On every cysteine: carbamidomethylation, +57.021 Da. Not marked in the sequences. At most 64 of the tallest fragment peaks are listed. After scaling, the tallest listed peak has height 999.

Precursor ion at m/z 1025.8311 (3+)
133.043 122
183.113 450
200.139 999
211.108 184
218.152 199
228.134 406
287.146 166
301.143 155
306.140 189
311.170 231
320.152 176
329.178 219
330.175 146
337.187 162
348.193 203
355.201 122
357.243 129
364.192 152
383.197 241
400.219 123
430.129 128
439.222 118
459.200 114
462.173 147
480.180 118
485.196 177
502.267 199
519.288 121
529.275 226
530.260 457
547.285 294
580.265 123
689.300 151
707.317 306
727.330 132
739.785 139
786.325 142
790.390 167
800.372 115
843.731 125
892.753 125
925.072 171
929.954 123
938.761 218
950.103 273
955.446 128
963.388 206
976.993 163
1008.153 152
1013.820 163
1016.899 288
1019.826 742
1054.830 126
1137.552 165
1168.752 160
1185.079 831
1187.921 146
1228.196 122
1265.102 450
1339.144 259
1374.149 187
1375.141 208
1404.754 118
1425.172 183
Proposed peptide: QVTAFCPGDGAISFIDEHDEVTIAGIGGAK - possible, 60%
Fragment ions: 133.043 imm C(cam), 200.139 a2, 211.108 b2-NH3, 218.152 y2, 228.134 b2, 311.170 b3-H2O, 329.178 b3, 348.193 internal ISF, 383.197 b4-NH3, 400.219 b4, 519.288 a5, 529.275 b5-H2O, 530.260 b5-NH3, 547.285 b5, 689.300 b6-H2O, 707.317 b6, 929.954 y18 2+, 1019.826 prec-H2O 3+, 1185.079 y24 2+, 1265.102 y25 2+, 1374.149 y27 2+

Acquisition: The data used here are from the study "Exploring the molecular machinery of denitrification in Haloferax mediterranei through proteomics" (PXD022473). Organism(s): Haloferax mediterranei ATCC 33500. Sample conditions: strain: R-4 (ATCC 33500); material: membrane fraction (detergent micelles); genotype: wild type; treatment: anaerobic with 50 mM nitrate (denitrifying); time: 6 days anaerobic incubation; medium: 20% salt water with 0.5% yeast extract; extract: Triton X-100 solubilised membrane proteins; method: reversed-phase peptide LC, positive ESI QTOF, Auto MS/MS. Peptides were produced with trypsin as the protease. Fragmentation | CID.